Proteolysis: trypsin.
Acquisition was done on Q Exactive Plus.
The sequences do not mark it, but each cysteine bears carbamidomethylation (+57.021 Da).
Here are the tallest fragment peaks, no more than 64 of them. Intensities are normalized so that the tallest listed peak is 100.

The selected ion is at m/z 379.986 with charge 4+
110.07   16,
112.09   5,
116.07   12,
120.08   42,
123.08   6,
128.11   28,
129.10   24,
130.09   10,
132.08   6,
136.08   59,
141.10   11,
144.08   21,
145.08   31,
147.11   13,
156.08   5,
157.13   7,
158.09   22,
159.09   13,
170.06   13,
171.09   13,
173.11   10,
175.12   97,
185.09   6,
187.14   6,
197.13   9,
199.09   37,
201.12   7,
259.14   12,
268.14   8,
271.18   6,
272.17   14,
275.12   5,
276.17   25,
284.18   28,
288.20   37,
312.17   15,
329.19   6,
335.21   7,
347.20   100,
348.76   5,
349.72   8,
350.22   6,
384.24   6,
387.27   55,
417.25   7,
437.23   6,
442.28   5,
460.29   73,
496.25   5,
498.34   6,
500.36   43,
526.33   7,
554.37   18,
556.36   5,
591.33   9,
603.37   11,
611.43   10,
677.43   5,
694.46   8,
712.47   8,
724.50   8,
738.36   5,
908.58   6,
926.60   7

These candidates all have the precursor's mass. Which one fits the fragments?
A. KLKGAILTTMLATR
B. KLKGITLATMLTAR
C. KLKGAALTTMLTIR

A. Totals of matched b and y ions: 9 for A, 5 for B and 3 for C.

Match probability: 99%
Annotation:
347.20: y3
175.12: y1
460.29: y4
276.17: y2
158.09: y1-NH3
259.14: y2-NH3
611.43: b6
591.33: y5
724.50: b7
926.60: b9
329.19: y3-H2O
908.58: b9-H2O
498.34: b5
442.28: y4-H2O
112.09: immonium R-NH3